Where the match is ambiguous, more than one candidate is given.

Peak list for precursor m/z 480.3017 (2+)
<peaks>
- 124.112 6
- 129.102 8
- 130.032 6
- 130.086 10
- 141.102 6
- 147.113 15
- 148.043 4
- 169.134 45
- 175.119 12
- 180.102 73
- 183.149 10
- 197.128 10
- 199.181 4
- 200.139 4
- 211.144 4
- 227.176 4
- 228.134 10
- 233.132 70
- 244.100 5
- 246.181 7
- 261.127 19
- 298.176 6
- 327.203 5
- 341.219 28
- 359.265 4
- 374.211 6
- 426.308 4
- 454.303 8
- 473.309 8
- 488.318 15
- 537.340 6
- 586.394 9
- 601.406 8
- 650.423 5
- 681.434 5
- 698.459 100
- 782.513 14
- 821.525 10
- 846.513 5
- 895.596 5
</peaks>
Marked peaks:
m/z 233.132: a2
m/z 341.219: internal LIN
m/z 261.127: b2
m/z 147.113: y1
m/z 782.513: y7-CH4SO
m/z 130.086: y1-NH3
m/z 197.128: b2-CH4SO
m/z 586.394: y5
m/z 129.102: y1-H2O
m/z 473.309: y4
m/z 454.303: internal LINL
m/z 246.181: y2
m/z 374.211: b3
m/z 537.340: b5-CH4SO
m/z 650.423: b6-CH4SO
m/z 327.203: internal NLV
m/z 846.513: y7
m/z 359.265: y3
Peptide matches:
1. LM[Oxidation]LINLVK, 99%
Mass error: +0.3 ppm
Explained intensity: 41%
Cleavages seen: 7 of 7
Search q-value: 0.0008
Taxon: Spodoptera frugiperda

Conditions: The study's record names Spodoptera frugiperda and Trichoplusia ni. Experimental condition: strain: Sf21; material: cells; extract: tryptic peptides, high pH reversed-phase prefractionated; method: MaxQuant Andromeda peak list, HCD FTMS. Digested with trypsin. Charge deconvolution was applied to those fragments whose charge was readable.